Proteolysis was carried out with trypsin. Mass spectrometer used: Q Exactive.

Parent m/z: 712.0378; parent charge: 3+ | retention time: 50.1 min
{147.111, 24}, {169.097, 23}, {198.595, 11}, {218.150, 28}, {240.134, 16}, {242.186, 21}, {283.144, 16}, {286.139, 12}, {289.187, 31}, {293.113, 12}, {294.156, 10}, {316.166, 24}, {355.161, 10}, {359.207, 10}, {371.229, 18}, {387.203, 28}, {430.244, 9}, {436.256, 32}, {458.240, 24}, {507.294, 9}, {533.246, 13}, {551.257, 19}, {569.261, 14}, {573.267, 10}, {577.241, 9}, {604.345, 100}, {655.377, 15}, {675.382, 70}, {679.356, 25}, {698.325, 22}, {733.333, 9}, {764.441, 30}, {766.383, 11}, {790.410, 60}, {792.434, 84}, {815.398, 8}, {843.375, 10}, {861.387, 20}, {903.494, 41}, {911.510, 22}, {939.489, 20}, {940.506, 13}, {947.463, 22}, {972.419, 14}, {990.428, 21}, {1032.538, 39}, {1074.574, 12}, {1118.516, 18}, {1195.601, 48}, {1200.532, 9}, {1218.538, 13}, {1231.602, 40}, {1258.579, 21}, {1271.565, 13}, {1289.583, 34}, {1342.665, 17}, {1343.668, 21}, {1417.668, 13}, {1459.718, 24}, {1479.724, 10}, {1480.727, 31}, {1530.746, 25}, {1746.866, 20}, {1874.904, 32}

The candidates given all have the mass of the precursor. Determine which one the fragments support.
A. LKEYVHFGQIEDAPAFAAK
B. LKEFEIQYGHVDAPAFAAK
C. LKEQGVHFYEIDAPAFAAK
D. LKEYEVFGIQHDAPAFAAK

C

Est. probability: 99%
Matched peaks: 604.345 is y6; 792.434 is b7; 675.382 is y7; 790.410 is y8; 1195.601 is y11; 903.494 is y9; 1231.602 is b10; 1032.538 is y10; 436.256 is y4; 1874.904 is y17-H2O; 289.187 is y3; 764.441 is a7; 218.150 is y2; 387.203 is int. APAF; 1530.746 is b13; 316.166 is int. PAF; 147.111 is y1; 1459.718 is b12; 458.240 is int. PAFAA; 169.097 is int. AP; 242.186 is b2; 1343.668 is y12 isotope; 371.229 is b3; 1342.665 is y12; 240.134 is int. APA; 655.377 is b6; 293.113 is int. YE; 294.156 is int. GVH; 355.161 is int. DAPA; 1479.724 is y13; 507.294 is y5; 577.241 is int. HFYE